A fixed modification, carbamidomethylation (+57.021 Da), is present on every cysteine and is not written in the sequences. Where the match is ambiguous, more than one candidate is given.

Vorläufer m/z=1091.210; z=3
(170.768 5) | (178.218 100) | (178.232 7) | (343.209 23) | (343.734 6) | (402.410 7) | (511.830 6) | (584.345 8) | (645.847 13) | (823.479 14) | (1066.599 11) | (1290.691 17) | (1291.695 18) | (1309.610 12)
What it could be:
1) APK[+114.0429]SVTDYDFAPFLNNSPQQNPAAQIPAR	about even, 60%
Fragment annotation:
m/z 343.209: y3
m/z 584.345: y5
m/z 645.847: y12++
m/z 823.479: y8
m/z 1290.691: y12
m/z 1291.695: y12 isotope
m/z 1309.610: b11

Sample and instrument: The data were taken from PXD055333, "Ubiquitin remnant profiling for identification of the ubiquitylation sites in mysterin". organism=Homo sapiens. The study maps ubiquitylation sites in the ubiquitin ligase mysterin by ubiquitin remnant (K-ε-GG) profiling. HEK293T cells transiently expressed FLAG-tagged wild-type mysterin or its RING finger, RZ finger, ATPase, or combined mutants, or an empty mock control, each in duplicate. Recorded for this sample: strain: HEK293T; material: cells; genotype: mysterin ATPase mutant (K2426A/K2775A) overexpression; extract: K-ε-GG ubiquitin remnant peptide enrichment. Cleavage enzyme: trypsin. Mass spectrometer: Orbitrap Fusion Lumos. Fragmentation method: HCD.